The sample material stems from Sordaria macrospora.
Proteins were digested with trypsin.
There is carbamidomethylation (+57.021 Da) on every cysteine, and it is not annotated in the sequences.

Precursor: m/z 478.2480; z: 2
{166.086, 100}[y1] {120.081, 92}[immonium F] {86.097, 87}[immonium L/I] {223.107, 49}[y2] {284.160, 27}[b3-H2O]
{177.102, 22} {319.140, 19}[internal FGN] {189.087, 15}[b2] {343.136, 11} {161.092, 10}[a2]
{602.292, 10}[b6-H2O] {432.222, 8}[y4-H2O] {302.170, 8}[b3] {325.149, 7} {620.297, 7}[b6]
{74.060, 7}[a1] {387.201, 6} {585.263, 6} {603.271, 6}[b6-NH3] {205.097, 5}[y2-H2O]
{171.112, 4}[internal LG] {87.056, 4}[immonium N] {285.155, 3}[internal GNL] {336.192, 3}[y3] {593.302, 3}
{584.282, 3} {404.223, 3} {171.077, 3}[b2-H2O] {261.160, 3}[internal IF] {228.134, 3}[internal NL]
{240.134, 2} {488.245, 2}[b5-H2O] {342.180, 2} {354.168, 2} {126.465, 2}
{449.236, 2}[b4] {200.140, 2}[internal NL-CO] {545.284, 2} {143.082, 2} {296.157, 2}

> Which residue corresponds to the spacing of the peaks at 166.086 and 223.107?
A gap of 57.021 fits glycine (G), residue mass 57.021.

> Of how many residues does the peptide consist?
Its length is 9 residues.

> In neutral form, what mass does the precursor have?
Evaluating 2 × (m/z − 1.00728) gives 954.481 Da.

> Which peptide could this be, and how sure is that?
TSIFGNLGF [0.99]

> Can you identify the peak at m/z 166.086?
m/z 166.086 is assigned as y1, that is, the last residue (F), charge 1+.

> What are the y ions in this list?
y1, y2 and y3.